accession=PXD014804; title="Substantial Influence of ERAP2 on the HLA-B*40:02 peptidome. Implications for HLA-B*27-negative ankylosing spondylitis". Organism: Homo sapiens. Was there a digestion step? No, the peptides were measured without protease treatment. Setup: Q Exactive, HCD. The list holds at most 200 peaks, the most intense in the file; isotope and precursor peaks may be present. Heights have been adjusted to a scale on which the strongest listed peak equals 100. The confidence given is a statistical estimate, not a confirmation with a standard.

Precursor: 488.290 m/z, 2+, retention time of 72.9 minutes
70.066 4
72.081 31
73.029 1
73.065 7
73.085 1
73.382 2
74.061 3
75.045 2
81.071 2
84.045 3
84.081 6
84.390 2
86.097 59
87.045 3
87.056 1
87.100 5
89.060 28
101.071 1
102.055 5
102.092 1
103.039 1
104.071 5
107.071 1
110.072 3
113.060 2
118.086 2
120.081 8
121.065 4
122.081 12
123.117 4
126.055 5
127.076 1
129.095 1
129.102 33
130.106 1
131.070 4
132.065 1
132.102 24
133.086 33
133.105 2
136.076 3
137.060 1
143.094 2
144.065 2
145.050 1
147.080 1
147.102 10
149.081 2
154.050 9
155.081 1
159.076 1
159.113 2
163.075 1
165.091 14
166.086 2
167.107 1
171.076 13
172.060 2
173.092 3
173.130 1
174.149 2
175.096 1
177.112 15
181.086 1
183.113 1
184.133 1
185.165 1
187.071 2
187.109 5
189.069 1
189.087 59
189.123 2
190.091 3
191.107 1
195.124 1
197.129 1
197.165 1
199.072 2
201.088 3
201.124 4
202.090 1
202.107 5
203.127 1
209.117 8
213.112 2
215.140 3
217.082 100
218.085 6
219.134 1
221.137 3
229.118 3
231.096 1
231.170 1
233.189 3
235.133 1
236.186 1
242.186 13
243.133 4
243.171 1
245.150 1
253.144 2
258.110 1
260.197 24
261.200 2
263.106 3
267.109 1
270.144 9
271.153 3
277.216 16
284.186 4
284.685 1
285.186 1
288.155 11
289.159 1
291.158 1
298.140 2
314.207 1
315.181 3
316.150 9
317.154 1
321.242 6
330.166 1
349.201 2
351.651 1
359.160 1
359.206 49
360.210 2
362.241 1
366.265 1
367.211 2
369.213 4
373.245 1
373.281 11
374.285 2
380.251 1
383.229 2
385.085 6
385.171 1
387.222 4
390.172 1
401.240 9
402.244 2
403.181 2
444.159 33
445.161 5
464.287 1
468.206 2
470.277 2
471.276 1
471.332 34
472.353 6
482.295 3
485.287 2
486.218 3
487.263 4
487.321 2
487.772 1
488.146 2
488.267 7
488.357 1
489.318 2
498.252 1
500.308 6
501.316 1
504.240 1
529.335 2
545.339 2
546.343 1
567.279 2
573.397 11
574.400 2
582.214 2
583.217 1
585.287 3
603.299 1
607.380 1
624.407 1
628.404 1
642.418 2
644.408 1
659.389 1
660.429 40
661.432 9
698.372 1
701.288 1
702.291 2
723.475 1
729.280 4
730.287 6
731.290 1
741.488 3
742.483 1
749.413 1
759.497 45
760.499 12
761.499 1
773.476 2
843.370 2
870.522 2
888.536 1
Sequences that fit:
  SEVSTVLKL [high]
PTMs: none
Molecular formula: C43H78N10O15
Matched intensity: 49%
From protein: Serine/threonine-protein kinase N1 (PKN1, Q16512)
Organism: Homo sapiens
Precursor neutral mass: 974.565 Da
Order taken from the database: none
Annotation: {"72.081": "Imm-V", "73.085": "Imm-V iso1", "74.061": "Imm-T", "84.045": "Imm-E-H2O", "84.081": "Imm-K-NH3", "86.097": "Imm-L/I", "87.100": "Imm-L/I iso1", "102.055": "Imm-E", "132.102": "y1", "133.105": "y1 iso1", "159.113": "VS-CO internal", "173.130": "TV-CO internal", "183.113": "TV-H2O internal", "187.109": "VS internal", "189.087": "a2", "190.091": "a2 iso1", "199.072": "b2-H2O", "201.124": "TV internal", "217.082": "b2", "218.085": "b2 iso1", "229.118": "EV internal", "242.186": "y2-H2O", "243.171": "y2-NH3", "260.197": "y2", "261.200": "y2 iso1", "288.155": "a3", "289.159": "a3 iso1", "298.140": "b3-H2O", "314.207": "TVL internal", "316.150": "b3", "317.154": "b3 iso1", "373.281": "y3", "374.285": "y3 iso1", "380.251": "y7++", "385.171": "b4-H2O", "387.222": "VSTV internal", "401.240": "STVL internal", "402.244": "STVL internal iso1", "403.181": "b4", "472.353": "y4", "486.218": "b5-H2O", "573.397": "y5", "574.400": "y5 iso1", "585.287": "b6-H2O", "603.299": "b6", "642.418": "y6-H2O", "660.429": "y6", "661.432": "y6 iso1", "698.372": "b7-H2O", "741.488": "y7-H2O", "759.497": "y7", "760.499": "y7 iso1", "761.499": "y7 iso2", "870.522": "y8-H2O", "888.536": "y8"}